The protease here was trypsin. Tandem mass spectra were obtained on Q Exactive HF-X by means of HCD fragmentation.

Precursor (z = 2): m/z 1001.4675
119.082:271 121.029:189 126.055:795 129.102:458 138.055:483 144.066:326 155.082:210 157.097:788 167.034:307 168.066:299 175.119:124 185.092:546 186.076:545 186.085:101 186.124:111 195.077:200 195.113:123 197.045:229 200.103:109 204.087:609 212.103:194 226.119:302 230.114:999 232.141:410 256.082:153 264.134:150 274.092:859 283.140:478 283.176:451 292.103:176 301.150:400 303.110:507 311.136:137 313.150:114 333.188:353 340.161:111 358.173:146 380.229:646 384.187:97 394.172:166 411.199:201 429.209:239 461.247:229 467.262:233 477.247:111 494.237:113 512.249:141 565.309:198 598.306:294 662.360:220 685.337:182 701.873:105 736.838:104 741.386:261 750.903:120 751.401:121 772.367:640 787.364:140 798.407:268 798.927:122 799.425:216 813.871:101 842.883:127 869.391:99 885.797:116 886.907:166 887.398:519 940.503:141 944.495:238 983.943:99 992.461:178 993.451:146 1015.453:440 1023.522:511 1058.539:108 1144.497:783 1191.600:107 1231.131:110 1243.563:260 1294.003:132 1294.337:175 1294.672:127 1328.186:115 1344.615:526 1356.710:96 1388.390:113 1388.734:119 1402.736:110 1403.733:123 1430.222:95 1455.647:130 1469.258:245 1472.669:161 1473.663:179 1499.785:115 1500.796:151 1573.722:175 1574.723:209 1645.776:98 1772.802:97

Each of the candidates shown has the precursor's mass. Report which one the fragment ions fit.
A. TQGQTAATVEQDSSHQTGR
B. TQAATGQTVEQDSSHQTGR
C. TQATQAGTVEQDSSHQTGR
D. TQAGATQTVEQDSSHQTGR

D, which is TQAGATQTVEQDSSHQTGR.

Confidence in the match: secure, 99%
Labelled peaks: b2 (230.114) | y10 (1144.497) | y7 (772.367) | y12 (1344.615) | y8 (887.398) | b3-H2O (283.140) | y9 (1015.453) | y2 (232.141) | b3 (301.150) | y3 (333.188) | y5 (598.306) | y11 (1243.563) | b5 (429.209) | y4 (461.247) | y14 13C (1574.723) | b5-H2O (411.199) | b2-H2O (212.103) | y6 (685.337) | y13 13C (1473.663) | prec-H2O 2+ (992.461) | y14 (1573.722) | y17 2+ (886.907) | y13 (1472.669) | b4 (358.173) | b6-H2O (512.249) | y14 2+ (787.364) | y13-NH3 (1455.647) | y16-NH3 2+ (842.883) | y1 (175.119) | b4-H2O (340.161) | AGA internal (200.103) | y13 2+ (736.838) | y15-H2O 2+ (813.871) | y8-H2O (869.391) | y17 (1772.802)